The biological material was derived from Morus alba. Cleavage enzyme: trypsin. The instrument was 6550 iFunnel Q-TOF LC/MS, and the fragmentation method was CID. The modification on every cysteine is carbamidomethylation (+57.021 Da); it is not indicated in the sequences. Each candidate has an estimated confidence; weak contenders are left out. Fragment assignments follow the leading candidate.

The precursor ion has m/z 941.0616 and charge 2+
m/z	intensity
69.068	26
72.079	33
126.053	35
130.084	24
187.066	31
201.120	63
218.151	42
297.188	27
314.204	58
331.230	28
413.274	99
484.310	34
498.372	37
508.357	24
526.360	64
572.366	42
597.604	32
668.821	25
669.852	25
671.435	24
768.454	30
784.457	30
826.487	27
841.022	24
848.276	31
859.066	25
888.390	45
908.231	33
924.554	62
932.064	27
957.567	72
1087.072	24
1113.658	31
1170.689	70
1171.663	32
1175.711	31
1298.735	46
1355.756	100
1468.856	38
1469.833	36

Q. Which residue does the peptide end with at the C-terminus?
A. K = lysine.

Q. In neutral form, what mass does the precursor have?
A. Subtract 1.00728 from the m/z and multiply the result by 2: 1880.109 Da.

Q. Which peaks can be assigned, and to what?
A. immonium V 72.08, y1-NH3 130.08, b2 201.12, y2 218.15, b3 314.20, y3 331.23, b4 413.27, b5-H2O 508.36, b5 526.36, y5 572.37, y6 671.44, b9 768.45, y17^2 784.46, b11 924.55, precursor-H2O^2 932.06, y9 957.57, y11 1113.66, y12 1170.69, y14 1298.74, y15 1355.76, y16 1468.86

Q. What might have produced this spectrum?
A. SLLVLGGAGGVGTQVIQLAK
Confidence: 0.99
Other contenders: n/a